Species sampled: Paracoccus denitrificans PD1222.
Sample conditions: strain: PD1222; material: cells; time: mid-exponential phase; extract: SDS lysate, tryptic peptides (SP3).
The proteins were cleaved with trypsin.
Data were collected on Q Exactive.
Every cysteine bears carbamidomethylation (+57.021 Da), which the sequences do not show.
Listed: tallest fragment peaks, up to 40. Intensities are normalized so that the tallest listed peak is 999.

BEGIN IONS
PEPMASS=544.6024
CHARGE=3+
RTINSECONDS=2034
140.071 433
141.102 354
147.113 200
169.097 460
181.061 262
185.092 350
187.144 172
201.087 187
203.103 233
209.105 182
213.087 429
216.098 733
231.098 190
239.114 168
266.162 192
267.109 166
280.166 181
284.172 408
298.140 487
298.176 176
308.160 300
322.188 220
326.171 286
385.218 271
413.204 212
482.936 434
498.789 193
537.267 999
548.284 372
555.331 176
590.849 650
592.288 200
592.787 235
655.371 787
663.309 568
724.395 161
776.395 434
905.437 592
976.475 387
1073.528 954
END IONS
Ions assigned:
- 147.113: y1 +K
- 284.172: y2 +H
- 385.218: y3 +T
- 548.284: y4 +Y
- 663.309: y5 +D
- 776.395: y6 +I
- 905.437: y7 +E
- 976.475: y8 +A
- 1073.528: y9 +P
- 537.267: y9^2+
- 231.098: b2 +ET
- 266.162: y2-18
- 592.288: y10-18^2+
- 592.787: y10-17^2+
- 213.087: b2-18
- 326.171: b3-18
- 413.204: b4-18
- 203.103: a2
- 141.102: internal PA-28
- 169.097: internal PA
- 201.087: internal AE
- 216.098: internal SQ
- 239.114: internal TH
- 298.140: internal PAE
Candidate peptides:
1. ETISQPAEIDYTHK [99%]
PTMs: none
Elemental formula: C71H110N18O26
Mass error: +0.9 ppm
Matched intensity: 66%
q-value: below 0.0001
Organism: Paracoccus denitrificans
Precursor neutral mass: 1630.785 Da
Residues whose order the peaks leave open: E1-T2, I3-Q5